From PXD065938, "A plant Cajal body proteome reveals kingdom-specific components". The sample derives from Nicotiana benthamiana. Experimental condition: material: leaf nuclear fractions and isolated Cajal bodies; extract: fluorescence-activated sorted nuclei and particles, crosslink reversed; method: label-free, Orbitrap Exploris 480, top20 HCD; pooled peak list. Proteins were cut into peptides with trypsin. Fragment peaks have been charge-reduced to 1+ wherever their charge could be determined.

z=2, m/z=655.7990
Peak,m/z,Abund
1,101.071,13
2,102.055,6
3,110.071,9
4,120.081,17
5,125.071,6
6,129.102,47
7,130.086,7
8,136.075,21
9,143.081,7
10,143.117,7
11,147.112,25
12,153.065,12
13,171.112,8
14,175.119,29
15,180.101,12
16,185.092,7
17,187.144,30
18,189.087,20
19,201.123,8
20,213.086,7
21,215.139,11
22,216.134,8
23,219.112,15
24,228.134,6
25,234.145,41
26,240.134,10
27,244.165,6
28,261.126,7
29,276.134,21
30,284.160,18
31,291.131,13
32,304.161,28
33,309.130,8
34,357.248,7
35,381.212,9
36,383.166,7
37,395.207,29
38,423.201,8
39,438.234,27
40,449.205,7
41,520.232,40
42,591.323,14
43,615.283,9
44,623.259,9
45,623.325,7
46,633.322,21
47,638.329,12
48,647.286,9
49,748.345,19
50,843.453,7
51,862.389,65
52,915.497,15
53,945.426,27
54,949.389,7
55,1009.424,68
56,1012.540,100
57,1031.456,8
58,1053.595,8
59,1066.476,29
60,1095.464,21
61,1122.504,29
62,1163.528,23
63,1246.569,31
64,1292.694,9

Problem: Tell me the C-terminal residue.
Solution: Arginine, symbol R.

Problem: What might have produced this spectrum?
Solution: STIM[Oxidation]NDISEER (99%)

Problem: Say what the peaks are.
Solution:
mz,ion
1009.424,y(8)
862.389,y(7)
520.232,y(4)
175.119,y(1)
1122.504,y(9)
304.161,y(2)
945.426,y(8)-CH4SO
633.322,y(5)
189.087,b(2)
748.345,y(6)
284.160,b(3)-H2O
647.286,parent-NH3++
449.205,b(4)
102.055,E immonium